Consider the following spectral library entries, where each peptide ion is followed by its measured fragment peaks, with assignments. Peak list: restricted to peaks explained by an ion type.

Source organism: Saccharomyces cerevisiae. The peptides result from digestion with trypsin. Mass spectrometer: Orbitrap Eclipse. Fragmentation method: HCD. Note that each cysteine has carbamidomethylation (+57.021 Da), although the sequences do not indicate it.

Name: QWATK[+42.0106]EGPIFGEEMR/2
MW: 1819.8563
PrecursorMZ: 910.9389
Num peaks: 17
175.120 452 y1
287.152 248 a2
297.136 129 b2-18
306.161 158 y2
315.146 178 b2
368.173 107 b3-18
386.183 173 b3
469.221 112 b4-18
621.266 219 y5
768.338 251 y6
901.930 424 prec-18^2
978.471 436 y8
1035.494 999 y9
1164.536 631 y10
1334.642 341 y11
1435.689 369 y12
1506.731 517 y13
ID confidence: 99%

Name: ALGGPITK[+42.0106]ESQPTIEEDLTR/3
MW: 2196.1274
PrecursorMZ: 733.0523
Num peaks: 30
157.134 148 a2
171.113 94 int LG
175.119 112 y1
181.098 57 int PT-18
185.129 75 b2
199.108 131 int PT
212.104 74 int GGP
272.161 116 int TK[+42.0106]
299.173 49 b4
325.188 59 int LGGP
389.252 98 y3
396.225 51 b5
401.204 79 int TK[+42.0106]E
481.315 83 a6
504.279 79 y4
509.310 78 b6
537.279 249 y9^2
610.358 64 b7
616.296 64 y5-17
633.322 180 y5
762.364 430 y6
780.463 59 b8
875.448 322 y7
891.493 50 b9-18
909.504 82 b9
976.495 244 y8
1055.539 145 y9-18
1073.549 999 y9
1106.588 65 b11-18
1288.641 74 y11
ID confidence: 99%

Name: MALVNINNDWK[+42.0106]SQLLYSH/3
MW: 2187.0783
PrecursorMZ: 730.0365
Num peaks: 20
156.077 527 y1
159.092 654 imm. W
175.090 294 a2
203.086 628 b2
225.099 266 y2-18
243.109 868 y2
284.198 271 int ALV
316.170 703 b3
344.120 276 int NND
398.240 296 int ALVN
406.174 999 y3
519.258 615 y4
529.279 282 b5
632.342 383 y5
642.365 406 b6
760.400 268 y6
847.431 875 y7
985.481 265 b9
1017.537 559 y8
1203.621 293 y9
ID confidence: 99%